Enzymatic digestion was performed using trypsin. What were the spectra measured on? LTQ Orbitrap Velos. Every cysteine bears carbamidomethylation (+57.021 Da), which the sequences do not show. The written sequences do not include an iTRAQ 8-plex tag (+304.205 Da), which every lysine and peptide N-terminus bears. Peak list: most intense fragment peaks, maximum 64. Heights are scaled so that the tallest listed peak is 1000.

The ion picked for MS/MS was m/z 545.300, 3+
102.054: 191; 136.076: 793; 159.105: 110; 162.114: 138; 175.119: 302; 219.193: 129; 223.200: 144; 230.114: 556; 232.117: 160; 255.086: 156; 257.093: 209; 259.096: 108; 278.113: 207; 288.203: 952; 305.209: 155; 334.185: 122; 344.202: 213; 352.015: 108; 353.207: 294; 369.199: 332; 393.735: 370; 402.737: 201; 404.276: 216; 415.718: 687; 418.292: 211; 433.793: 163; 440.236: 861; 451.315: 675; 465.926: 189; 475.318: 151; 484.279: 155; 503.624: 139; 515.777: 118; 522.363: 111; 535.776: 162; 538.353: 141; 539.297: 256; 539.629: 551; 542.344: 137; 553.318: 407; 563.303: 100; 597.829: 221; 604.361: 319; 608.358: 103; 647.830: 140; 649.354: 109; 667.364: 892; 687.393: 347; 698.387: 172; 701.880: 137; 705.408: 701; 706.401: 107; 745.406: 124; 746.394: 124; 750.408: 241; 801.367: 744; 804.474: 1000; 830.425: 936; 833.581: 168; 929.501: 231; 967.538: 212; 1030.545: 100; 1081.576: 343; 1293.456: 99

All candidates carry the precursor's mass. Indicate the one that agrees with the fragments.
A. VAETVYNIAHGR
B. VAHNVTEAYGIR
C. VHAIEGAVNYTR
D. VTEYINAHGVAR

A, peptide VAETVYNIAHGR. Matched b and y ions per candidate: 19 for A, 4 for B, 2 for C and 3 for D.

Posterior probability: 99%
Peak labels:
- imm E, 102.054
- imm Y, 136.076
- y1, 175.119
- internal-YN, 278.113
- y6++, 334.185
- y3, 369.199
- b1, 404.276
- y7++, 415.718
- y4, 440.236
- b2, 475.318
- y9++, 515.777
- p-H2O+++, 539.297
- p-NH3+++, 539.629
- y5, 553.318
- b3, 604.361
- y6, 667.364
- b4-H2O, 687.393
- b10++, 701.880
- b4, 705.408
- b5, 804.474
- y7, 830.425
- y8, 929.501
- b6, 967.538
- y9, 1030.545
- b7, 1081.576